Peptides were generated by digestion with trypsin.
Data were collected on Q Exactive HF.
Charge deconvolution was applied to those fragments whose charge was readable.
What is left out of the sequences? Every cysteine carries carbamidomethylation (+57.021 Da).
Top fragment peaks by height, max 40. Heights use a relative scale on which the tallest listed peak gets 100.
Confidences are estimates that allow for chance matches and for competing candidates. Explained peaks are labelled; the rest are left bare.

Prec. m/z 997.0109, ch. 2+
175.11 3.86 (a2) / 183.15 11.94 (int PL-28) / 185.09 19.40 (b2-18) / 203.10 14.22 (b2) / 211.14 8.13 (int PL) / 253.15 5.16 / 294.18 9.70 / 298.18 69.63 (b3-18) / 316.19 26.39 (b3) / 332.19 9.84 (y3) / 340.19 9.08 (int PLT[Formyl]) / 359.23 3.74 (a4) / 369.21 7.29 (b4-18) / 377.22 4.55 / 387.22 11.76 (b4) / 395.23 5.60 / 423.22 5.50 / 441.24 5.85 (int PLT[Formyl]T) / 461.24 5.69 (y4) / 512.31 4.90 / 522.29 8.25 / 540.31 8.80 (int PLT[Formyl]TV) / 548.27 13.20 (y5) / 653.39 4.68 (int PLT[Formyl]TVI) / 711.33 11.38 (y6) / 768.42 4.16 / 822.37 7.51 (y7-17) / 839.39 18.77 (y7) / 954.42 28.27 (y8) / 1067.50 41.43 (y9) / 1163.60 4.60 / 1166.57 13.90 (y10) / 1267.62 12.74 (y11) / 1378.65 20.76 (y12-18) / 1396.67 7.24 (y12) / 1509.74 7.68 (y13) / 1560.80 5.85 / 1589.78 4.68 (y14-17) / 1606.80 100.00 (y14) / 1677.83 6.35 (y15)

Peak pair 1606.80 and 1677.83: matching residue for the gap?
The step is 71.03; alanine (A) has residue mass 71.04 and matches it.

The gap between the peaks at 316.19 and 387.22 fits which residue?
The gap is 71.03, which matches alanine (A), residue mass 71.04.

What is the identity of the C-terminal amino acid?
The residue is lysine (K).

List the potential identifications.
1. TTLAPLT[Formyl]TVIDQYSEGQK (confidence 90%)

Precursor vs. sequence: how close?
The calculated m/z equals 997.0099; accordingly, the error equals +1.1 ppm.

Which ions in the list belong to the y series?
y3, y4, y5, y6, y7, y8, y9, y10, y11, y12, y13, y14 and y15.

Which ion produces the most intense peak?
m/z 1606.80 = y14; the last 14 residues (PLTTVIDQYSEGQK), charge 1+.

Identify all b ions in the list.
b2, b3 and b4.